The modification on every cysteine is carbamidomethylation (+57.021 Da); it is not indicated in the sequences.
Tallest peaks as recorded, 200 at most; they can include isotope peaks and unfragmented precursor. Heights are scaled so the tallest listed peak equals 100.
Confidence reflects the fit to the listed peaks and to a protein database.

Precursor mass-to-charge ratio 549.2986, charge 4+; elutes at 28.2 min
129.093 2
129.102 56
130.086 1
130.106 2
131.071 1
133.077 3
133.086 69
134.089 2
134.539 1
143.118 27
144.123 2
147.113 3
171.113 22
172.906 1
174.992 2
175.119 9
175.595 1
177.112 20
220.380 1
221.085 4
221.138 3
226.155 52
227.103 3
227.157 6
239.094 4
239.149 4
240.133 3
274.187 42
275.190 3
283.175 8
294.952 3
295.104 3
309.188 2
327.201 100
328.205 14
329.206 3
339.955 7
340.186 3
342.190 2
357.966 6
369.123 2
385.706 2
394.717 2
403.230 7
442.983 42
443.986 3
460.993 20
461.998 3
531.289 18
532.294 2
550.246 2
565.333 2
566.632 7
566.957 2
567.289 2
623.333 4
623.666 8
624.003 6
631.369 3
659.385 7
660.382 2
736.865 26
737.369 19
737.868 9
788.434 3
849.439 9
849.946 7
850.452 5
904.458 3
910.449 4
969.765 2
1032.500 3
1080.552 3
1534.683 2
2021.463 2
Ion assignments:
y1: 175.119
y2: 274.187
y3: 403.230
y4: 531.289
y5: 659.385
y10++: 623.333
y2 isotope: 275.190
y4 isotope: 532.294
Proposed peptide: [+43.0058]-RKVAPKPELTEDQKQEVR
Conf.: 0.90
Calculated monoisotopic mass: 2193.1866 Da; Cleavages seen: 6 of 17; From protein: Centrin-1 (CETN1, Q12798); Species: Homo sapiens; Observed mass: 2193.165 Da; Order not shown by the fragments: R1-E8, L9-Q13

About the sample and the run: The sample material stems from Homo sapiens. Protease used: trypsin. Fragmentation type: HCD.